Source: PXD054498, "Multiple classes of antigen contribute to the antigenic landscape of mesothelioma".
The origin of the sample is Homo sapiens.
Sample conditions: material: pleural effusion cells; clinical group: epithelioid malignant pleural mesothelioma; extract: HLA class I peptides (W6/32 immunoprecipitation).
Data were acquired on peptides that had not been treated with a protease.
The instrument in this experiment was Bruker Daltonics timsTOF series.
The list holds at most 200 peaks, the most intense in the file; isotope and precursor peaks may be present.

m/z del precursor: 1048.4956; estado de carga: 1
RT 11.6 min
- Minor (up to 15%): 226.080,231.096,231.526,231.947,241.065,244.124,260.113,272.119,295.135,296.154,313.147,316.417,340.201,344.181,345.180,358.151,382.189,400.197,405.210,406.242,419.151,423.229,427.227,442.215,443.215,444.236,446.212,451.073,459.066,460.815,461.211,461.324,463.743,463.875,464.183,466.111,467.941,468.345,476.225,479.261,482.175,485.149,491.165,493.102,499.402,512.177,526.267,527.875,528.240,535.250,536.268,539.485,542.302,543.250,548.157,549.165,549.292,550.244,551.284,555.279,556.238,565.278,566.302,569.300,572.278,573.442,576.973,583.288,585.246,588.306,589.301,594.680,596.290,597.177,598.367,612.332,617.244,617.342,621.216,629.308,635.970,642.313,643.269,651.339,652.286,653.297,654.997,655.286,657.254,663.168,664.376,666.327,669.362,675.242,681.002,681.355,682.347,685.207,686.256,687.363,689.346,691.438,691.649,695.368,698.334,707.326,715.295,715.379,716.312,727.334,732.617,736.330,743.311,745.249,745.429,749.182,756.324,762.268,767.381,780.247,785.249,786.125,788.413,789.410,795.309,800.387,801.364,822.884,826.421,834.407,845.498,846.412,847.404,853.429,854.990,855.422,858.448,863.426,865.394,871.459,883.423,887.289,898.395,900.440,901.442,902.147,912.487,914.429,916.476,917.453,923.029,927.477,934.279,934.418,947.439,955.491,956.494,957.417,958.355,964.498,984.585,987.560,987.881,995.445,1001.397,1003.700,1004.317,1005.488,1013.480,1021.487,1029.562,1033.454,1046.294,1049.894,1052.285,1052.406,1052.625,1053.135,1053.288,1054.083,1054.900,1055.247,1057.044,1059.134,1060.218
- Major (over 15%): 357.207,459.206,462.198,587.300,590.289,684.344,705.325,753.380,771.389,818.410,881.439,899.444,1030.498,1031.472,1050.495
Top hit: TEIDKPSQM
Estimated confidence: very strong, 99%
Alternative assignments: none
Modified residues: none
Molecular formula: C43H73N11O17S
Monoisotopic mass: 1047.4907 Da
Explained intensity: 47%
Backbone bonds with an ion: 8 of 8
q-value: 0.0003
Residues whose order the peaks leave open: none
Matched peaks:
231.096 b2
244.124 internal-DK
295.135 internal-PSQ-18
313.147 internal-PSQ
344.181 b3
345.180 b3 isotope
357.207 internal-IDK
459.206 b4
462.198 y4
569.300 b5-18
572.278 y5-18
587.300 b5
588.306 b5 isotope
590.289 y5
666.327 b6-18
684.344 b6
705.325 y6
753.380 b7-18
771.389 b7
800.387 y7-18
801.364 y7-17
818.410 y7
871.459 a8
881.439 b8-18
899.444 b8
900.440 b8 isotope
947.439 y8
1030.498 parent-18
1031.472 parent-17